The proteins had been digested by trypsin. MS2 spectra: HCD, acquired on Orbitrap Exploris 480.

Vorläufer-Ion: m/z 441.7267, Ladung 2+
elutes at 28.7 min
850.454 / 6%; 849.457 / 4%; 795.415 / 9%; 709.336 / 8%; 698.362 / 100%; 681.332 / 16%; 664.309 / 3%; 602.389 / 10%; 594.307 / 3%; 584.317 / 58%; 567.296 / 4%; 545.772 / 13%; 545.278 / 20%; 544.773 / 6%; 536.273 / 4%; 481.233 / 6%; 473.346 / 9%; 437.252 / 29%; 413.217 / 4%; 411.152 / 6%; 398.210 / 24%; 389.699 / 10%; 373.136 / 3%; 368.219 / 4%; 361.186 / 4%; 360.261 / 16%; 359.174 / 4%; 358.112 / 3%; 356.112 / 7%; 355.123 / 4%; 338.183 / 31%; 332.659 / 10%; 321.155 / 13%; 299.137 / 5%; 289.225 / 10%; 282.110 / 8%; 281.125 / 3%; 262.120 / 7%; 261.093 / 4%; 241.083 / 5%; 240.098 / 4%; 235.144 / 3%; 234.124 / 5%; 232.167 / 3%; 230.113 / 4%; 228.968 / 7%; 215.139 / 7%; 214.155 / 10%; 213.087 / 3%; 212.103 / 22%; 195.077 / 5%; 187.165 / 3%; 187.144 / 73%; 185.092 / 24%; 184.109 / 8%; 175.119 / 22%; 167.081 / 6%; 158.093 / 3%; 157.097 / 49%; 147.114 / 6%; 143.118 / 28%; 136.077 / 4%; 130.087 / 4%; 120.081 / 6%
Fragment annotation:
mz,ion
175.119,y1 +R
338.183,y2 +Y
437.252,y3 +V
584.317,y4 +F
698.362,y5 +N
795.415,y6 +P
398.210,y6++
185.092,b2 +SP
299.137,b3 +N
545.278,b5 +FV
158.093,y1-NH3
321.155,y2-NH3
567.296,y4-NH3
681.332,y5-NH3
389.699,y6-NH3++
167.081,b2-H2O
281.125,b3-H2O
282.110,b3-NH3
157.097,a2
184.109,PN-CO internal
212.103,PN internal
234.124,NF-CO internal
262.120,NF internal
359.174,PNF internal
361.186,NFV internal
120.081,imm. F
136.077,imm. Y
Candidate peptides:
1) SPNFVYR 99%
Mods: none
Chemical formula: C41H59N11O11
Calculated monoisotopic mass: 881.4396 Da
Precursor error: -0.8 ppm
Backbone bonds with an ion: 6 of 6
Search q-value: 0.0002
Residues the ladder does not order: none